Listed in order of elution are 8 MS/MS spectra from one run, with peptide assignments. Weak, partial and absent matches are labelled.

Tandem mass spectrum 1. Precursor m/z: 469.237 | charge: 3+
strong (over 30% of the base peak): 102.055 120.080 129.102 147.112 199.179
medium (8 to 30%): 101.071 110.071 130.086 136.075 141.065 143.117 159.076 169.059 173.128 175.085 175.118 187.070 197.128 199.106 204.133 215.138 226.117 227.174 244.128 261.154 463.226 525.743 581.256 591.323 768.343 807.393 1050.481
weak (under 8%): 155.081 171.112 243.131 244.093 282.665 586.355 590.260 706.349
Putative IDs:
1) LLEGGETDKW[Oxidation]NK (75%)
Matched peaks:
102.055	Imm-E
129.102	y1-H2O
130.086	y1-NH3
147.112	y1
199.179	a2
227.174	b2
244.093	int(EGG)
244.128	y2-NH3
261.154	y2
463.226	y3
525.743	y9^2+
581.256	y10-H2O^2+
590.260	y10^2+
591.323	y4
706.349	y5
807.393	y6
1050.481	y9

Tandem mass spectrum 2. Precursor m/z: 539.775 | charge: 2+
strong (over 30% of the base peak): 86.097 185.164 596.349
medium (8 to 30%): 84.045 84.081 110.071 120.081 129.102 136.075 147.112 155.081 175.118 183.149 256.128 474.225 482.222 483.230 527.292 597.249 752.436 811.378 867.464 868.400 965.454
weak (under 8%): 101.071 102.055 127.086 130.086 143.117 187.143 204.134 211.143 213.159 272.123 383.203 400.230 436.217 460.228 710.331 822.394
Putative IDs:
1) LPGTIDYS[Formyl]GK (85%)
Matched peaks:
84.081	Imm-K-NH3
86.097	Imm-L/I
127.086	int(PG-CO)
129.102	y1-H2O
130.086	y1-NH3
136.075	Imm-Y
147.112	y1
155.081	int(PG)
183.149	a2
204.134	y2
211.143	b2
256.128	int(PGT)
474.225	y9-H2O^2+
482.222	y4
483.230	y9^2+
597.249	y5
710.331	y6
811.378	y7
868.400	y8
965.454	y9

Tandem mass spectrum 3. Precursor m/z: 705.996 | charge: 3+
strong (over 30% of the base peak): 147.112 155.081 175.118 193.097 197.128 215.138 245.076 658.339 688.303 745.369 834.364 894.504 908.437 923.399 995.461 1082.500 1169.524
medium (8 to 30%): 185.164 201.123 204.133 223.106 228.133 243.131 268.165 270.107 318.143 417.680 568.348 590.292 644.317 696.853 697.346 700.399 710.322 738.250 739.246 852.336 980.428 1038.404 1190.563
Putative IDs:
1) M[Oxidation]KASGVDELSSSYSPD[Carbamidomethyl]LEK (40%)
2) M[Oxidation]KASGVDELSSSYSPDLE[Carbamidomethyl]K (30%)
Matched peaks (top candidate):
147.112	y1
417.680	b8^2+
590.292	b6
658.339	y5
688.303	b7-NH3
745.369	y6
834.364	b8
908.437	y7
995.461	y8
1082.500	y9
1169.524	y10

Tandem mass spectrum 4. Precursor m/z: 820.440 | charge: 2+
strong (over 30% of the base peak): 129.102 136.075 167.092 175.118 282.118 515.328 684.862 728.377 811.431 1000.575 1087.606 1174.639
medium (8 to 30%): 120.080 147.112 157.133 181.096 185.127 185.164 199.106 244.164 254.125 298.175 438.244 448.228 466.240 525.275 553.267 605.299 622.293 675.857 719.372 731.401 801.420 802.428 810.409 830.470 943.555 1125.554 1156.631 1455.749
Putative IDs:
1) AISH[Carbamidomethyl]SSGLVTDVGALR (90%)
Matched peaks:
157.133	a2
175.118	y1
185.127	b2
244.164	a3
254.125	int(SH[Carbamidomethyl]-CO)
282.118	int(SH[Carbamidomethyl])
438.244	a4
448.228	b4-H2O
466.240	b4
515.328	y5
525.275	a5
553.267	b5
622.293	b6-H2O
675.857	y13-H2O^2+
684.862	y13^2+
719.372	y14-H2O^2+
728.377	y14^2+
731.401	y7
810.409	b8
811.431	precursor-H2O^2+
830.470	y8
943.555	y9
1000.575	y10
1087.606	y11
1125.554	b11
1156.631	y12-H2O
1174.639	y12
1455.749	y14

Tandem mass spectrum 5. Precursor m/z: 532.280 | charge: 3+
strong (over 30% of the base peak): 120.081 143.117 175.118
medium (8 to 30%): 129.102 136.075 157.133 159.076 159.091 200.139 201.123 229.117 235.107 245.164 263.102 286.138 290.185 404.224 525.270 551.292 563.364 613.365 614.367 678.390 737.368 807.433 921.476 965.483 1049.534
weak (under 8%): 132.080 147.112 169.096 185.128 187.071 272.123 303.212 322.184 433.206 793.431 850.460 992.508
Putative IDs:
1) [Carbamidomethyl]-LFDLGANEDFIKR (60%)
2) LFD[Carbamidomethyl]LGANEDFIKR (10%)
Matched peaks (top candidate):
120.081	Imm-F
143.117	a1
175.118	y1
200.139	y3-NH3^2+
201.123	int(DL-CO)
229.117	int(DL)
235.107	int(FD-CO)
263.102	int(FD)
286.138	int(DLG)
290.185	a2
303.212	y2
404.224	y6^2+
433.206	b3
525.270	y9^2+
563.364	y4
678.390	y5
807.433	y6
921.476	y7
992.508	y8
1049.534	y9

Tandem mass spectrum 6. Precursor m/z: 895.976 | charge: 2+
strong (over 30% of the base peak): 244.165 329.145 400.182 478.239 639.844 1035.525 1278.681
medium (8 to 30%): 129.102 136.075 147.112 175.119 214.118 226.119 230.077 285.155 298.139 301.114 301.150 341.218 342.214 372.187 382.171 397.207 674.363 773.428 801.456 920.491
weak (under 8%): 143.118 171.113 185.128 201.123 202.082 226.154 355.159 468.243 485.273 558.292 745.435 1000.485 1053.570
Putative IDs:
1) DGGVAIPQVH[Oxidation]PVVFDPK (65%)
Matched peaks:
129.102	y1-H2O
143.118	int(VA-CO)
147.112	y1
171.113	int(VA)
185.128	int(AI)
202.082	a3
214.118	int(GGV)
226.119	int(PQ)
226.154	y2-H2O
230.077	b3
244.165	y2
285.155	int(GGVA)
301.150	a4
329.145	b4
341.218	int(GVAI)
372.187	a5
382.171	b5-H2O
400.182	b5
478.239	int(PQVH[Oxidation])
558.292	int(PVVFD)
639.844	y11^2+
674.363	int(PQVH[Oxidation]PV)
801.456	y7
1053.570	y9
1278.681	y11

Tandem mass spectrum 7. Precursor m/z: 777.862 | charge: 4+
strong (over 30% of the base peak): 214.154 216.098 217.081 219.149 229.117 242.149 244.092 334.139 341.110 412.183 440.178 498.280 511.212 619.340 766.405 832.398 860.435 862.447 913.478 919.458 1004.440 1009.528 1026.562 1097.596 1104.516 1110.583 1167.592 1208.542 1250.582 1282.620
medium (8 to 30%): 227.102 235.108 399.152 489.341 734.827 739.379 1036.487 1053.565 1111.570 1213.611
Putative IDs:
1) GEFVGDFRNDAIDFGWD[Carbamidomethyl]TFDEETKLK (25%)
Matched peaks:
334.139	b3
489.341	y4
862.447	y7
1004.440	b9-H2O
1009.528	y8
1110.583	y9
1208.542	b11
1282.620	y10

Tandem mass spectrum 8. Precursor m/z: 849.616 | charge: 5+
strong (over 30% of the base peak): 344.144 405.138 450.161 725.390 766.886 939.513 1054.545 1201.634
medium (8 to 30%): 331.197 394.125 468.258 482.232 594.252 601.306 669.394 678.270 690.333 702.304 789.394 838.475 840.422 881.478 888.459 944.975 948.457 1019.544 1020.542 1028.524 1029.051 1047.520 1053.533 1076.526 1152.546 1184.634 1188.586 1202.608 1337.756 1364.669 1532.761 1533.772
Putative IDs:
1) [Carbamidomethyl]-GGYDLDVSELFDGNNKFIADKLAGDPAYFDTLGTVHSPK (30%)
2) GGYD[Carbamidomethyl]LDVSELFDGNNKFIADKLAGDPAYFDTLGTVHSPK (5%)
Matched peaks (top candidate):
331.197	y3
344.144	int(DLD)
450.161	b4
468.258	y4
594.252	int(PAYFD)
601.306	y11^2+
678.270	b6
725.390	y7
766.886	y14^2+
838.475	y8
939.513	y9
944.975	y18^2+
1054.545	y10
1201.634	y11
1364.669	y12
1532.761	y14
1533.772	y14 isotope

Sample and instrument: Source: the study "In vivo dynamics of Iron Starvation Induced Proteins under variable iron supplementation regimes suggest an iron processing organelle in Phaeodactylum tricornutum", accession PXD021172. Origin (species): Phaeodactylum tricornutum. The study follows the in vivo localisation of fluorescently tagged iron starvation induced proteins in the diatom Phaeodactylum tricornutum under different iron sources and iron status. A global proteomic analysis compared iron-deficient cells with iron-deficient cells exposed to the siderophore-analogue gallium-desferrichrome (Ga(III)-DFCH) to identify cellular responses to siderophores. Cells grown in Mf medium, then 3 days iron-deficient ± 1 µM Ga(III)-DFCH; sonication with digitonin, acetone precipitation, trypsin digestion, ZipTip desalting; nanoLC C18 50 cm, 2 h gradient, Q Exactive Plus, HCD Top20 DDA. Experimental condition: material: cells. The proteins were cleaved with trypsin. Instrument of acquisition: Q Exactive Plus.